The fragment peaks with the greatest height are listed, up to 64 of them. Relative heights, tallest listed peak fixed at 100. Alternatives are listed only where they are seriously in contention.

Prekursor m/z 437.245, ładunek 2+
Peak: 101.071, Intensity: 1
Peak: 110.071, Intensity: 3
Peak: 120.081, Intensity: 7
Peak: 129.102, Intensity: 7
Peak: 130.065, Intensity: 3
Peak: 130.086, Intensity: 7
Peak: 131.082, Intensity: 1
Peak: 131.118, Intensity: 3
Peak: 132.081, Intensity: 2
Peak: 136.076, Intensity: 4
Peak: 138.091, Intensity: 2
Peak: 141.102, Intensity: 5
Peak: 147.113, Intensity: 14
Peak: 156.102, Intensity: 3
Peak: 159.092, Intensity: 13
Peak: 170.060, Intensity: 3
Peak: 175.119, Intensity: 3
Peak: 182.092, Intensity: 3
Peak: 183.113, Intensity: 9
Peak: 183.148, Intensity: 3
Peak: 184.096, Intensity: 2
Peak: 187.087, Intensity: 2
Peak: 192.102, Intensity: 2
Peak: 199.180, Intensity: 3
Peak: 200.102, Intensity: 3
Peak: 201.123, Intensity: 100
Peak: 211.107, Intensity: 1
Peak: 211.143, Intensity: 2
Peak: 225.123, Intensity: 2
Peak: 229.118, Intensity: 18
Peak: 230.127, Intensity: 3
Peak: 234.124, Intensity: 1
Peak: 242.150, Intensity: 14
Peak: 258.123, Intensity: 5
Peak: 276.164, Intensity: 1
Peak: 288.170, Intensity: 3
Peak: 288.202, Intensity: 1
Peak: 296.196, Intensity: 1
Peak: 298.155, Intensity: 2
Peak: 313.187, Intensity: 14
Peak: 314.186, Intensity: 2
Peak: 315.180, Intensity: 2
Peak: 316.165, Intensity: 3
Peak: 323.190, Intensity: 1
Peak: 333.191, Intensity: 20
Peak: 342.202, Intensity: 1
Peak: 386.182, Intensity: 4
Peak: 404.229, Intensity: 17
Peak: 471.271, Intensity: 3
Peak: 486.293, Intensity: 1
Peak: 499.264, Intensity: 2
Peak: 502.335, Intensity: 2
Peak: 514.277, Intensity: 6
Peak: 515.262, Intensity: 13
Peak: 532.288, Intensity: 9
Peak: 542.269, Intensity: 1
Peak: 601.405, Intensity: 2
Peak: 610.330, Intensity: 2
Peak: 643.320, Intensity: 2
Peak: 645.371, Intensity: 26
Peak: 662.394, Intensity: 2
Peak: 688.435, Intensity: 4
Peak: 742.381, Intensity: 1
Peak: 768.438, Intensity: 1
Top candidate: DLLQAWK
Confidence: 0.99
PTMs: none; Matched intensity: 75%; Backbone bonds with an ion: 5 of 6; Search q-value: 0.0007; Protein's organism: Drosophila melanogaster; Order taken from the database: D1-L2
Fragment annotation: Q immonium (101.071), y1-H2O (129.102), y1-NH3 (130.086), y1 (147.113), W immonium (159.092), internal QA (200.102), a2 (201.123), b2-H2O (211.107), b2 (229.118), internal AW-CO (230.127), internal LQ (242.150), internal AW (258.123), internal LQA (313.187), y2-H2O (315.180), y2-NH3 (316.165), y5++ (323.190), y2 (333.191), b3 (342.202), internal QAW (386.182), y3 (404.229), internal LQAW (499.264), y4-H2O (514.277), y4-NH3 (515.262), y4 (532.288), y5 (645.371)

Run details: organism=Drosophila melanogaster. Digestion: trypsin. Fragmentation by HCD; spectra measured on Q Exactive.